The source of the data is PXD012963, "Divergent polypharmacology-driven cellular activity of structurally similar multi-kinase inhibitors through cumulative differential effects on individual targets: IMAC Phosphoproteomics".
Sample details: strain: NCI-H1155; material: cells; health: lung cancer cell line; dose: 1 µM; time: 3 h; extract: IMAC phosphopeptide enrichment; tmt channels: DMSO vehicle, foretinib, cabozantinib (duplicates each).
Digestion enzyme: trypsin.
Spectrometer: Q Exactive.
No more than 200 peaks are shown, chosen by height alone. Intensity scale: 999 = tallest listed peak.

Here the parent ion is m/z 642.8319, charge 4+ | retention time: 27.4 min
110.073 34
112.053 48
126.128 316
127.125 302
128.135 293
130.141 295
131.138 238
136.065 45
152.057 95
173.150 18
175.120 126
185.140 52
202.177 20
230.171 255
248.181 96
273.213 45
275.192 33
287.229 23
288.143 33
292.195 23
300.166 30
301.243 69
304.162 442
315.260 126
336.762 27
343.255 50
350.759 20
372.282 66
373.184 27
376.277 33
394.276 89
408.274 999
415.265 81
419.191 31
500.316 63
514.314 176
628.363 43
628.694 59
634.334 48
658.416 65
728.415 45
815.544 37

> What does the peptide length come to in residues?
Residues: 15.

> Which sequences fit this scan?
[TMT6plex]-IK[TMT6plex]DPDAS[Phospho]K[TMT6plex]PEDWDER
Confidence in the match: 0.99

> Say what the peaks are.
126.128 = reporter; 127.125 = reporter; 128.135 = reporter; 130.141 = reporter; 131.138 = reporter; 175.120 = y1; 230.171 = intact tag; 304.162 = y2; 315.260 = a1; 343.255 = b1; 350.759 = b2^2; 408.274 = b3^2; 419.191 = y3; 514.314 = b5^2; 815.544 = b3